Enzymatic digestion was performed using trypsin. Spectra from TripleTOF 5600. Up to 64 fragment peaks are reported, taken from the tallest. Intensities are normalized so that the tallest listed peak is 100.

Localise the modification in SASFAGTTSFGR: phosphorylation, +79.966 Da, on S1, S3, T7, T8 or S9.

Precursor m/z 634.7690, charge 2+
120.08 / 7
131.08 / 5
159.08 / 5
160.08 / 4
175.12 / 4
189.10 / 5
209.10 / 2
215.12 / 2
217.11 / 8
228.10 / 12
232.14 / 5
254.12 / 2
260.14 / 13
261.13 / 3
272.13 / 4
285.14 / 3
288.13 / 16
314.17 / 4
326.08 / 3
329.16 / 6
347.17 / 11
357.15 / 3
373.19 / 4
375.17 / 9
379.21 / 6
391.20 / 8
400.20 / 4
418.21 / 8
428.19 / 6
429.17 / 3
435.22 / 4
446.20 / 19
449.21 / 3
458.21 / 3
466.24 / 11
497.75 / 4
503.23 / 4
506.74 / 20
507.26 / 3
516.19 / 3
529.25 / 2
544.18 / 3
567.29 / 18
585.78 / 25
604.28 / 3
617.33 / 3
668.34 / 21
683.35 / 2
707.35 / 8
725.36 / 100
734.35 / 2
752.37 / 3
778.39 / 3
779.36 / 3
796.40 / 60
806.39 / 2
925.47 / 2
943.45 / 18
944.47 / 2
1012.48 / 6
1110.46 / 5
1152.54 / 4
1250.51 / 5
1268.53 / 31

Agreement with b2 at 159.08 and y10 at 1110.46 is found for S3 but not for S1. y6 at 668.34, y7 at 725.36 and y8 at 796.40 can be explained by S3 but not by T7. The evidence from y6 at 668.34, y7 at 725.36 and y8 at 796.40 fits S3 and not T8. The modified site is S3, giving SAS(+79.97)FAGTTSFGR.

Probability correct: 99%
Peak identities: 131.08 a2, 159.08 b2, 175.12 y1, 215.12 y2-17, 228.10 b3-98, 232.14 y2, 326.08 b3, 375.17 b4-98, 379.21 y3, 446.20 b5-98, 449.21 y4-17, 466.24 y4, 503.23 b6-98, 506.74 y10-98^2+, 544.18 b5, 567.29 y5, 585.78 prec-98^2+, 604.28 b7-98, 668.34 y6, 707.35 y7-18, 725.36 y7, 778.39 y8-18, 779.36 y8-17, 796.40 y8, 943.45 y9, 1012.48 y10-98, 1110.46 y10, 1268.53 prec